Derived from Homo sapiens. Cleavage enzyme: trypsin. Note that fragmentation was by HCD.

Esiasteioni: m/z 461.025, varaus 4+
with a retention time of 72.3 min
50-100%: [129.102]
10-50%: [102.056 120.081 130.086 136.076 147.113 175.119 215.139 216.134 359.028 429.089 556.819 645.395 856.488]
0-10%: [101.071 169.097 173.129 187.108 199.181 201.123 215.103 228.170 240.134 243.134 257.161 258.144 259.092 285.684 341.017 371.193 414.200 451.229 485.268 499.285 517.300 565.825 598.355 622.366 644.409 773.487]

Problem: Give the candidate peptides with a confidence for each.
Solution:
#1 VKQELLEEVKKELQK, 99%

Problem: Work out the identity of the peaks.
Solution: 101.07 [Imm-Q]; 102.06 [Imm-E]; 129.10 [y1-H2O]; 130.09 [y1-NH3]; 147.11 [y1]; 228.17 [b2]; 257.16 [y2-H2O]; 258.14 [y2-NH3]; 371.19 [int(QEL)]; 485.27 [b4]; 499.29 [y4-H2O]; 517.30 [y4]; 556.82 [y9-H2O^2]; 565.83 [y9^2]; 598.36 [b5]; 622.37 [y10^2]; 645.40 [y5]; 773.49 [y6]

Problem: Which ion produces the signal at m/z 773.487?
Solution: The m/z 773.487 peak is y6, meaning the last 6 residues (KKELQK), charge 1+.

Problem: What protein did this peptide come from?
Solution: Vasodilator-stimulated phosphoprotein (VASP, P50552), residues 347 to 361.

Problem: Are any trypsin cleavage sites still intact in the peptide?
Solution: Cleavage did not occur after K2, K10 and K11; the total is 3.

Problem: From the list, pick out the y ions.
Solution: y1, y4, y5, y6, y9 and y10.